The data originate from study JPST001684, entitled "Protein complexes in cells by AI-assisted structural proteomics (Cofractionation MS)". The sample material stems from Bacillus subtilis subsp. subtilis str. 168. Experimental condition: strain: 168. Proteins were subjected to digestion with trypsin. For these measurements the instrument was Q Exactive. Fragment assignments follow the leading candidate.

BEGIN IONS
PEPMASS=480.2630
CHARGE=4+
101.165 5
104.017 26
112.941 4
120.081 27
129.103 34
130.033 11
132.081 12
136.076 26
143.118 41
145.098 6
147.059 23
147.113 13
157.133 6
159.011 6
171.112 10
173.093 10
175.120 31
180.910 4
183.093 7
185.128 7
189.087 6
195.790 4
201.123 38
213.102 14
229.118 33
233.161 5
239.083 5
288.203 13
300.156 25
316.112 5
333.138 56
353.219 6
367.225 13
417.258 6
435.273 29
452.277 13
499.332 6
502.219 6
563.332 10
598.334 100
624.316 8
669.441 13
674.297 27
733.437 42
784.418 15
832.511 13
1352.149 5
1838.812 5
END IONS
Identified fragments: 129.103 y1-H2O, 145.098 a2, 147.113 y1, 173.093 b2, 367.225 y6^2, 452.277 y8^2, 563.332 y4, 669.441 y6-CH4SO, 674.297 b6, 733.437 y6, 832.511 y7
Candidate: ATKEDEIDLAVGIM[Oxidation]LRK, 90%
Elemental formula: C82H144N22O28S
Matched intensity: 23%
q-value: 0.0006
Residues the ladder does not order: A1-T2, K3-E6, I7-L9, G12-I13, M14-R16